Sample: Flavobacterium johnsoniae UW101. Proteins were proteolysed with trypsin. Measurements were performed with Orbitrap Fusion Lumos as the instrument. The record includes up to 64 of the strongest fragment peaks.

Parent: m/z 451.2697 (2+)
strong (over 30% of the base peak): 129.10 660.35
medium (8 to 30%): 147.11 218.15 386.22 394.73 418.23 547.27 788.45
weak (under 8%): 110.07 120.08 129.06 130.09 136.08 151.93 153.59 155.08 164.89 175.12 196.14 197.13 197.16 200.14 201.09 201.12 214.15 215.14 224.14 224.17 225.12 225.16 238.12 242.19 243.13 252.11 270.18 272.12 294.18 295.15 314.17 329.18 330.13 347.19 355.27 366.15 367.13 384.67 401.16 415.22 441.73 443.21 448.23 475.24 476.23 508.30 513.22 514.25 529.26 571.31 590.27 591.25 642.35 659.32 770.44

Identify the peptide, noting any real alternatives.
IKLEAEAK
Match confidence: 0.99
Close rivals: none

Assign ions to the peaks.
y1-H2O 129.10
y1-NH3 130.09
y1 147.11
y2-H2O 200.14
internal-EA 201.09
y2-NH3 201.12
internal-LE-CO 215.14
y2 218.15
b2-H2O 224.17
internal-LE-H2O 225.12
b2-NH3 225.16
b2 242.19
internal-LE 243.13
internal-AEA 272.12
internal-LEA 314.17
y3-H2O 329.18
internal-EAE 330.13
y3 347.19
b3 355.27
y7-NH3^2 386.22
y7^2 394.73
internal-EAEA 401.16
y4 418.23
internal-LEAE 443.21
y5-H2O 529.26
y5 547.27
y6-H2O 642.35
y6 660.35
y7-H2O 770.44
y7 788.45

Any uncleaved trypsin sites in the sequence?
Missed after K2; count 1.

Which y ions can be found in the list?
y1, y2, y3, y4, y5, y6 and y7.